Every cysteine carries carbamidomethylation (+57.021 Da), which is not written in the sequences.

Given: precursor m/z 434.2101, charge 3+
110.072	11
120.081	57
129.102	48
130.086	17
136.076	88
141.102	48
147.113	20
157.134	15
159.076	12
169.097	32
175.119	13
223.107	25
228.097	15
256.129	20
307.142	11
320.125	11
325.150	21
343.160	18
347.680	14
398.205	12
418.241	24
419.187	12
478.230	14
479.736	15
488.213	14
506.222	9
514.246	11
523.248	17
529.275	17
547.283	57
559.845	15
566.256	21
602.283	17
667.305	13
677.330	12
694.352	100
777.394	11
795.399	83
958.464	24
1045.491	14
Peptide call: PASSYTFERDK - very high
Explained intensity: 84%; Neutral mass: 1299.608 Da; Order not shown by the fragments: R9-D10
Ion assignments: 694.352 -> y5; 136.076 -> Y immonium; 795.399 -> y6; 120.081 -> F immonium; 547.283 -> y4; 141.102 -> a2; 129.102 -> y1-H2O; 169.097 -> b2; 418.241 -> y3; 958.464 -> y7; 325.150 -> b4-H2O; 147.113 -> y1; 256.129 -> b3; 343.160 -> b4; 523.248 -> y8 2+; 602.283 -> y10 2+; 130.086 -> y1-NH3; 529.275 -> y4-H2O; 479.736 -> y7 2+; 1045.491 -> y8; 488.213 -> b5-H2O; 478.230 -> a5; 347.680 -> y5 2+; 159.076 -> AS internal; 398.205 -> y6 2+; 677.330 -> y5-NH3; 777.394 -> y6-H2O; 514.246 -> y8-H2O 2+; 506.222 -> b5

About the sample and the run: Sample details: run type: standard. MS2 fragmentation method: HCD. Sample: chemically synthesised peptides.